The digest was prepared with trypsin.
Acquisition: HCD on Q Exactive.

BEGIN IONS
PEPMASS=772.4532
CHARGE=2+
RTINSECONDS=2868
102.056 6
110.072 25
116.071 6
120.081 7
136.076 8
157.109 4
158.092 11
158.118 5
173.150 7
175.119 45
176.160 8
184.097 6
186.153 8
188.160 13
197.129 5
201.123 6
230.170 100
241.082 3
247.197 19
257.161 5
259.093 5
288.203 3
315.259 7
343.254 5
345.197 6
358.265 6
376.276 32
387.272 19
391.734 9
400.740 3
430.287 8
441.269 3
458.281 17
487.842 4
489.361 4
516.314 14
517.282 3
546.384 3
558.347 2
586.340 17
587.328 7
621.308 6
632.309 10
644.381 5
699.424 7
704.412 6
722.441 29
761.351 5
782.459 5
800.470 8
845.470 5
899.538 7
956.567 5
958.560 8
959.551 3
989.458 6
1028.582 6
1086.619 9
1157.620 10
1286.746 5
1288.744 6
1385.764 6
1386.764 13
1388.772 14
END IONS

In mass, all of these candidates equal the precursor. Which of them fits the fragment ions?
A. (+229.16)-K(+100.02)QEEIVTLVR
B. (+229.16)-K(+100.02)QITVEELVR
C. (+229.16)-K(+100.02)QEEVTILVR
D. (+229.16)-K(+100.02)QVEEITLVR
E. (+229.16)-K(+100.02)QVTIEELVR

Option: B; peptide: (+229.16)-K(+100.02)QITVEELVR. Number of matched b and y ions: 7 for A, 13 for B, 7 for C, 7 for D and 10 for E.

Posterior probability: 0.90
Peak labels: 175.119 y1+; 387.272 y3+; 516.314 y4+; 845.470 y7+; 958.560 y8+; 1086.619 y9+; 458.281 b1+; 586.340 b2+; 699.424 b3+; 800.470 b4+; 899.538 b5+; 1028.582 b6+; 1157.620 b7+; 157.109 y1-H2O+; 158.092 y1-NH3+; 257.161 y2-NH3+; 782.459 b4-H2O+; 441.269 b5-H2O++; 430.287 a1+; 558.347 a2+; 102.056 immonium E; 230.170 cleaved tag